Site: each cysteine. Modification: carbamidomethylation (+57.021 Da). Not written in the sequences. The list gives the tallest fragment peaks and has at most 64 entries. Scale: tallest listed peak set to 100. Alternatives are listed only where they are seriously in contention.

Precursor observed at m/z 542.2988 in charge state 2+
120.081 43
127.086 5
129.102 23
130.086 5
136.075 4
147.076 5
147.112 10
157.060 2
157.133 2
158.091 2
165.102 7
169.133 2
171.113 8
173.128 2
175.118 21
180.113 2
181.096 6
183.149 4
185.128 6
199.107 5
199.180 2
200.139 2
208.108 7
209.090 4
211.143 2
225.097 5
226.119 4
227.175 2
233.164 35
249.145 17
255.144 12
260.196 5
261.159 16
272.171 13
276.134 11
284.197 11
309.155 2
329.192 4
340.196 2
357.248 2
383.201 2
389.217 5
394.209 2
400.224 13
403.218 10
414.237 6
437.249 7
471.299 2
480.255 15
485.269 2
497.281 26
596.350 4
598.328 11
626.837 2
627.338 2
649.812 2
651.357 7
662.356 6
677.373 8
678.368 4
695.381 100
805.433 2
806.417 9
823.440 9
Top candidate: IFQPTPPGAR, probability 0.99
Formula: C50H78N14O13
Theoretical neutral mass: 1082.5873 Da
Precursor mass error: -3.9 ppm
Explained intensity: 65%
Cleavages seen: 6 of 9
Fragment ions: 175.118 (y1), 400.224 (y4), 497.281 (y5), 249.145 (y5 2+), 598.328 (y6), 695.381 (y7), 823.440 (y8), 261.159 (b2), 389.217 (b3), 158.091 (y1-NH3), 383.201 (y4-NH3), 480.255 (y5-NH3), 677.373 (y7-H2O), 805.433 (y8-H2O), 806.417 (y8-NH3), 403.218 (y8-H2O 2+), 233.164 (a2), 171.113 (internal-PT-CO), 181.096 (internal-PT-H2O), 199.107 (internal-PT), 226.119 (internal-QP), 276.134 (internal-FQ), 120.081 (immonium F)

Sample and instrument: The sample was obtained from Mus musculus. Experimental condition: material: male germ cells; fraction: fraction 5. The digestion used trypsin. Fragmentation: HCD; instrument: Q Exactive HF.